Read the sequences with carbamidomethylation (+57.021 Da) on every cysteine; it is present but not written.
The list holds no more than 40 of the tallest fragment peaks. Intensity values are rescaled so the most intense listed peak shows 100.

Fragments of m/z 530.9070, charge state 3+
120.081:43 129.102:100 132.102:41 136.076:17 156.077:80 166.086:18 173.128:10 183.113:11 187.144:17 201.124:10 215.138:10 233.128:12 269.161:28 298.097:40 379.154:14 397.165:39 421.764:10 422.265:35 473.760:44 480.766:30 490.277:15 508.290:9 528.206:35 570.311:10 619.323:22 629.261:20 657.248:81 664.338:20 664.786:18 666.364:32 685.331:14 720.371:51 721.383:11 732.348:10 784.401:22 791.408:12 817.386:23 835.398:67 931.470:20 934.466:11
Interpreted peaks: y1 132.102; b2 298.097; b3-H2O 379.154; b3 397.165; y4 490.277; b4 528.206; y5 619.323; b5 657.248; b11++ 664.786; y6 720.371; y7-H2O 817.386; y7 835.398; y8 934.466
First choice: HCVMEVDTERAML
Match confidence: confident, 99%
Could also be: n/a
Modifications: only the fixed ones | Elemental formula: C64H107N19O22S3 | Calculated mass: 1589.7000 Da | Error: -0.5 ppm | Explained intensity: 41% | Bonds covered: 10 of 12 | Protein match: ATP-binding cassette sub-family F member 2 (ABCF2, Q9UG63) | Taxon: Homo sapiens | Order taken from the database: H1-C2, R10-A11

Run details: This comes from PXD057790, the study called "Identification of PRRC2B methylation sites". Sample species: Homo sapiens. Recorded for this sample: strain: HEK 293T; extract: chymotrypsin digest. Protein cleavage by chymotrypsin. The fragmentation method was HCD, and the measurements were made on Q Exactive.